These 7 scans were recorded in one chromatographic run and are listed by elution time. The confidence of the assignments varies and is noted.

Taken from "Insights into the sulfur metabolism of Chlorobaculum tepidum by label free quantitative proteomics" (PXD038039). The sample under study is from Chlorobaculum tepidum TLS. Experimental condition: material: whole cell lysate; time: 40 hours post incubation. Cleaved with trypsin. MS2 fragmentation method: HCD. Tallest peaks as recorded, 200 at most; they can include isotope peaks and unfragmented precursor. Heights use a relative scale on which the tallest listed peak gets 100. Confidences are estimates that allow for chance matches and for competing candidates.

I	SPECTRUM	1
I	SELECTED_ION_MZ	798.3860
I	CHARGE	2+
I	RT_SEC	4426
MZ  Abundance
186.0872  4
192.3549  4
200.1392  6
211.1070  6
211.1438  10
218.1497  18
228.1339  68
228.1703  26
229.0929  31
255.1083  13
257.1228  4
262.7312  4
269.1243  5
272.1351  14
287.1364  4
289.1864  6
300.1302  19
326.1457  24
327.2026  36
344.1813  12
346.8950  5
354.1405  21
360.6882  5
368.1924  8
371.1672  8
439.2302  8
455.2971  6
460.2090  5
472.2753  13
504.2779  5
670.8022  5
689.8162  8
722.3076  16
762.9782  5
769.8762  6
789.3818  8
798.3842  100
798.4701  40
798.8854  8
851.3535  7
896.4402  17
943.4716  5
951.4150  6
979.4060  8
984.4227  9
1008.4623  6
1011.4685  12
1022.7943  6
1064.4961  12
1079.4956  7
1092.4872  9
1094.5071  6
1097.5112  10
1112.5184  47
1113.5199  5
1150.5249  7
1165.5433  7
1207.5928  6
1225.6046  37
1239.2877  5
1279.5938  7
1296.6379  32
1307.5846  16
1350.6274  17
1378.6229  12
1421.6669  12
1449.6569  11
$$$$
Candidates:
* GGNAALTDEQLTNAAK plus a sodium ion in place of a proton (+21.982 Da), site not determined, 90%
From protein: Cytochrome c-555, membrane-bound (CT0073, Q8KG95)
Marked peaks:
218.1497  y2
289.1864  y3
504.2779  y5
1011.4685  y9
1112.5184  y10
1225.6046  y11
1296.6379  y12
769.8762  y15++
229.0929  b3
300.1302  b4
371.1672  b5
722.3076  b8
851.3535  b9
979.4060  b10
1092.4872  b11
1307.5846  b13
1378.6229  b14
1449.6569  b15
200.1392  y2-H2O
1094.5071  y10-H2O
1207.5928  y11-H2O
354.1405  b5-NH3
272.1351  a4
951.4150  a10
1064.4961  a11
1279.5938  a13
1350.6274  a14
1421.6669  a15
789.3818  precursor-H2O++
798.3842  precursor++
186.0872  int. NA
257.1228  int. NAA
269.1243  int. TNA-H2O
287.1364  int. TNA
798.8854  precursor++ iso1
1113.5199  y10 iso1

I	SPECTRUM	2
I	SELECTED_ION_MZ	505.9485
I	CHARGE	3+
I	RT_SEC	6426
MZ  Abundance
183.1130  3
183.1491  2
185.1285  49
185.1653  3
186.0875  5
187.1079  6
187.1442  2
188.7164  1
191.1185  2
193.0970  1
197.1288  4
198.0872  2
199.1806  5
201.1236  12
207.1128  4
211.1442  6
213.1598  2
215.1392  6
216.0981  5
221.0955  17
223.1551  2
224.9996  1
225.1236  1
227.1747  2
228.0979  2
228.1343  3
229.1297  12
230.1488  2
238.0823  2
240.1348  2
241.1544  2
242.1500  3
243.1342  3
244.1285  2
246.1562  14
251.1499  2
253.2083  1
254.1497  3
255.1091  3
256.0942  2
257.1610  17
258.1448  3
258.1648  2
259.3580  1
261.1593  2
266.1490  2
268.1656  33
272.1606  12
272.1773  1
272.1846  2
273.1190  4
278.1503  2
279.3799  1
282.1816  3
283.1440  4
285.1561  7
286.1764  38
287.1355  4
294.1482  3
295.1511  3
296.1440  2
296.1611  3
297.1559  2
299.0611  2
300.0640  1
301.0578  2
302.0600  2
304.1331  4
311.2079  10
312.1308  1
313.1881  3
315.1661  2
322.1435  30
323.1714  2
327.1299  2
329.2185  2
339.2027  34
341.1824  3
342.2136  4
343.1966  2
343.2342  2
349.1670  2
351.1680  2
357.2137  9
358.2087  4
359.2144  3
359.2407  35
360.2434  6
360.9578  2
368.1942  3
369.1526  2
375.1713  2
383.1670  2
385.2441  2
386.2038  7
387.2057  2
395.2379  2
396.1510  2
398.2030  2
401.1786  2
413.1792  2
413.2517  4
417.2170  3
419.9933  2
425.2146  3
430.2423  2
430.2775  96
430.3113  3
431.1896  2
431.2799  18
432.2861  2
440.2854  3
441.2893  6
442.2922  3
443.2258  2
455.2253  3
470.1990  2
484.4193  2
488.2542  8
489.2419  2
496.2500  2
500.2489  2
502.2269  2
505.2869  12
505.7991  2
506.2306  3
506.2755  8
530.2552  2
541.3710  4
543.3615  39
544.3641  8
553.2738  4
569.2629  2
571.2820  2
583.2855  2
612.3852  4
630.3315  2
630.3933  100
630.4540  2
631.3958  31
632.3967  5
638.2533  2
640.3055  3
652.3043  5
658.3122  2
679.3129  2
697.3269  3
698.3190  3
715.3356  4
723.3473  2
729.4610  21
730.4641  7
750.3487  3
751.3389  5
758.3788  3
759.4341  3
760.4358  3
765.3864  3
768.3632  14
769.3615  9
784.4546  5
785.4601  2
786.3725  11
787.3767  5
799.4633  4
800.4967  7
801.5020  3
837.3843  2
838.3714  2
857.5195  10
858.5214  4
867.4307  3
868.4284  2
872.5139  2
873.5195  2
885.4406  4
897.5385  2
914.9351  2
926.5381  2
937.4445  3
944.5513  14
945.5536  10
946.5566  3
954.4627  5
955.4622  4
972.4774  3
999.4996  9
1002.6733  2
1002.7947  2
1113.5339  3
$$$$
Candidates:
* GGGLTGQSGAVSLAIAR with an M+1 precursor, 99%
Monoisotopic mass: 1513.8213 Da | From protein: Small ribosomal subunit protein uS9 (rpsI, Q8KBK5)
Marked peaks:
246.1562  y2
359.2407  y3
430.2775  y4
543.3615  y5
272.1846  y5++
630.3933  y6
729.4610  y7
800.4967  y8
857.5195  y9
944.5513  y10
285.1561  b4
386.2038  b5
443.2258  b6
571.2820  b7
658.3122  b8
715.3356  b9
786.3725  b10
885.4406  b11
972.4774  b12
229.1297  y2-NH3
342.2136  y3-NH3
413.2517  y4-NH3
612.3852  y6-H2O
926.5381  y10-H2O
368.1942  b5-H2O
425.2146  b6-H2O
553.2738  b7-H2O
640.3055  b8-H2O
697.3269  b9-H2O
768.3632  b10-H2O
867.4307  b11-H2O
954.4627  b12-H2O
257.1610  a4
358.2087  a5
758.3788  a10
183.1130  int. SL-H2O
185.1285  int. LA
186.0875  int. GQ
187.1079  int. VS
187.1442  int. LT-CO
197.1288  int. LT-H2O
198.0872  int. QS-H2O
201.1236  int. SL
215.1392  int. LT
216.0981  int. QS
228.1343  int. GGL
240.1348  int. AVS-H2O
254.1497  int. GLT-H2O
255.1091  int. GQS-H2O
258.1448  int. AVS
272.1606  int. GLT
273.1190  int. GQS
287.1355  int. TGQ
315.1661  int. SGAV
385.2441  int. SLAI
258.1648  a4 iso1
360.2434  y3 iso1
387.2057  b5 iso1
431.2799  y4 iso1
432.2861  y4 iso2
544.3641  y5 iso1
631.3958  y6 iso1
632.3967  y6 iso2
730.4641  y7 iso1
769.3615  b10-H2O iso1
787.3767  b10 iso1
801.5020  y8 iso1
858.5214  y9 iso1
868.4284  b11-H2O iso1
945.5536  y10 iso1
946.5566  y10 iso2
955.4622  b12-H2O iso1

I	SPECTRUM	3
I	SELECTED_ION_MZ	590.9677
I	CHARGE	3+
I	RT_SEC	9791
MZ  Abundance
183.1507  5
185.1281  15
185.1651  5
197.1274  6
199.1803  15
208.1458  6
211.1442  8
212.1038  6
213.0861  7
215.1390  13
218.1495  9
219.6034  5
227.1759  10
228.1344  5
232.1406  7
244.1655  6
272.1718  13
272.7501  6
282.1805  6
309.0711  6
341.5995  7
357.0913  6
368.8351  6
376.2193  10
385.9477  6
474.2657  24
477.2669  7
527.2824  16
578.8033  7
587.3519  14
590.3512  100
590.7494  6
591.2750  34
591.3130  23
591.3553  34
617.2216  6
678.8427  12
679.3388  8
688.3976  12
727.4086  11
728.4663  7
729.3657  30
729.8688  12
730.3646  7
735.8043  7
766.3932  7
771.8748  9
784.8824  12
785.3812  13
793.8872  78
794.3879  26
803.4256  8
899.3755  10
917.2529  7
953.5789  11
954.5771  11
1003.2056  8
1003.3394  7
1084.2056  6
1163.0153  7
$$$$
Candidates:
* ALETAEIFADTLGIER and a sodium ion in place of a proton (+21.982 Da), position not fixed by the fragments, 40%
Marked peaks:
474.2657  y4
587.3519  y5
688.3976  y6
803.4256  y7
678.8427  y12++
729.3657  y13++
793.8872  y14++
185.1281  b2
784.8824  y14-H2O++
785.3812  y14-NH3++
197.1274  int. TL-H2O
215.1390  int. TL
679.3388  y12++ iso1
729.8688  y13++ iso1
730.3646  y13++ iso2
794.3879  y14++ iso1

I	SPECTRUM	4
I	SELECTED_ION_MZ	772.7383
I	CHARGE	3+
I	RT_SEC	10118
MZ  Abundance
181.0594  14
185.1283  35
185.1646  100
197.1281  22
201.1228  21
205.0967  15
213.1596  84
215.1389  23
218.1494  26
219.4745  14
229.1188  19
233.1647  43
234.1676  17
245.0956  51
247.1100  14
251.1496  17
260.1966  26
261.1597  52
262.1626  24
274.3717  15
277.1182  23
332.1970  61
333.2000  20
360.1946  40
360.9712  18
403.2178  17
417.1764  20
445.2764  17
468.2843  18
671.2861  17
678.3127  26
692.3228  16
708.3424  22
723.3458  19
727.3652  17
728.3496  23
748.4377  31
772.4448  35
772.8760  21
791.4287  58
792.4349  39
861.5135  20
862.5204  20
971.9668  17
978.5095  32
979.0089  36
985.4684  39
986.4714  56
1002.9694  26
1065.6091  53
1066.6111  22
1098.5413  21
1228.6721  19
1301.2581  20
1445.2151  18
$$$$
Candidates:
* LVM(ox)PEHLNHYGFLFGGNLLK with an M+1 precursor, 90%
Monoisotopic mass: 2314.1932 Da | From protein: Cytosolic long-chain acyl-CoA thioester hydrolase family protein (CT0744, Q8KEE5)
Marked peaks:
260.1966  y2
748.4377  y7
861.5135  y8
1065.6091  y10
1228.6721  y11
978.5095  y17++
213.1596  b2
360.1946  b3
723.3458  b6
971.9668  b17++
185.1646  a2
332.1970  a3
728.3496  int. PEHLNH
333.2000  a3 iso1
862.5204  y8 iso1
979.0089  y17++ iso1
1066.6111  y10 iso1

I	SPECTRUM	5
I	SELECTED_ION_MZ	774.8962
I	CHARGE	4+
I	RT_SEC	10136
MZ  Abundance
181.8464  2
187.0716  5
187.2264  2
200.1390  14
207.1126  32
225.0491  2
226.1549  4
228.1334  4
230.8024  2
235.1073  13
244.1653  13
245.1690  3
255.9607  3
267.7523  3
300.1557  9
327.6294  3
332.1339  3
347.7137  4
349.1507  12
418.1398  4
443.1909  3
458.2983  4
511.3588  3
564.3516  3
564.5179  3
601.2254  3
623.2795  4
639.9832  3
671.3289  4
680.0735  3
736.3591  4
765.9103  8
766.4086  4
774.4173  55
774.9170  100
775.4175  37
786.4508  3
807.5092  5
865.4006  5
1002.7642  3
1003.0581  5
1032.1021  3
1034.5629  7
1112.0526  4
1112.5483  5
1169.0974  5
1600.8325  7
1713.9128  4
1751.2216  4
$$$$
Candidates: no reliable match

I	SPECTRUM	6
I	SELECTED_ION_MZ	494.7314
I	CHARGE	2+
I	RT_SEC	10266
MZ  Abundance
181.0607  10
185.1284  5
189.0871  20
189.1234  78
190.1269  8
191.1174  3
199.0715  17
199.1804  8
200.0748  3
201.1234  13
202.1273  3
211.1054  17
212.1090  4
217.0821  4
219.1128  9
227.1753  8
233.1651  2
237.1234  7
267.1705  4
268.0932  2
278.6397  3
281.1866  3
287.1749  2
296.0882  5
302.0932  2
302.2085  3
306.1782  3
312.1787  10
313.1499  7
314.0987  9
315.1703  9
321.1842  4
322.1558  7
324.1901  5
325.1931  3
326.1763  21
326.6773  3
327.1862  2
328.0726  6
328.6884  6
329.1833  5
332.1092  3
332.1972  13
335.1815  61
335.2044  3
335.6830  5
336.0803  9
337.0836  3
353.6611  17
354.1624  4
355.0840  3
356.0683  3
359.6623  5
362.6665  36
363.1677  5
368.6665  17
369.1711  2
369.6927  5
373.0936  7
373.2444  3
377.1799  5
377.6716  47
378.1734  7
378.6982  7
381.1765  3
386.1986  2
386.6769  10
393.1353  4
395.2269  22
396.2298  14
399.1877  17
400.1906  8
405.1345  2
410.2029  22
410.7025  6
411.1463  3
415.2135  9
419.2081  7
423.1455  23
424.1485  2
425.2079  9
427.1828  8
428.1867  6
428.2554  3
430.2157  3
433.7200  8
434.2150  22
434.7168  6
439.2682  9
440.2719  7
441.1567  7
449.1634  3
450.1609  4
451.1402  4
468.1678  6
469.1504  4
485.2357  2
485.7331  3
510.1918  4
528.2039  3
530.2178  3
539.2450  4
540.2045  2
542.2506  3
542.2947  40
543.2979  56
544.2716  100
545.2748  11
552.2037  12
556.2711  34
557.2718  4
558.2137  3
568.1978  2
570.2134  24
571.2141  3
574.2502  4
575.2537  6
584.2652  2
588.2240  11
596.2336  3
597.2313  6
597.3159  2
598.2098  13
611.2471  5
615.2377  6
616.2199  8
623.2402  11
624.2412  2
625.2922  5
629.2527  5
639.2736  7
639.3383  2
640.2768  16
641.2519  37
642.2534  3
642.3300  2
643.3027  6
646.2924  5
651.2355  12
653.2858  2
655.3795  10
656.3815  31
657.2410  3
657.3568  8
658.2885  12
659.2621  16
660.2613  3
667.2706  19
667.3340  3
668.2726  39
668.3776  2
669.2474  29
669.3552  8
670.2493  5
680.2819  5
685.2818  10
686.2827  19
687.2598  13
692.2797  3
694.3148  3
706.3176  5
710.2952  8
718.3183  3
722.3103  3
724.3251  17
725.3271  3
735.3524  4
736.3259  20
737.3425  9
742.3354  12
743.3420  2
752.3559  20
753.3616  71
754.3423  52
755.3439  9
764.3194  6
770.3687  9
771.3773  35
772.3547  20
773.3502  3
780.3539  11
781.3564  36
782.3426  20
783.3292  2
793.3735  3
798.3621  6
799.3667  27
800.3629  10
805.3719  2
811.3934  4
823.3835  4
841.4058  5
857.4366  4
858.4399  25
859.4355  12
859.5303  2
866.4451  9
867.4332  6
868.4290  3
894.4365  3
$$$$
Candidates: no peptide assigned

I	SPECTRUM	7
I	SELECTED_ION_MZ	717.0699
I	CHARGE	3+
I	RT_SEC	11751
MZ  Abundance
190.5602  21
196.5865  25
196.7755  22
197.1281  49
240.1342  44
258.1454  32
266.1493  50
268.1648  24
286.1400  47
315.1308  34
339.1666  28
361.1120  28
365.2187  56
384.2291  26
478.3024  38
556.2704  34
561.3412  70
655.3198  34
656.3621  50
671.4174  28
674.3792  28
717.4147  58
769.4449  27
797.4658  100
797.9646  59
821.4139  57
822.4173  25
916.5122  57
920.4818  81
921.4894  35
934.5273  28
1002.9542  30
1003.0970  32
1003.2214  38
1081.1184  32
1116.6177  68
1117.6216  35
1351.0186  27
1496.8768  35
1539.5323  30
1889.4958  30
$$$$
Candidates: no peptide assigned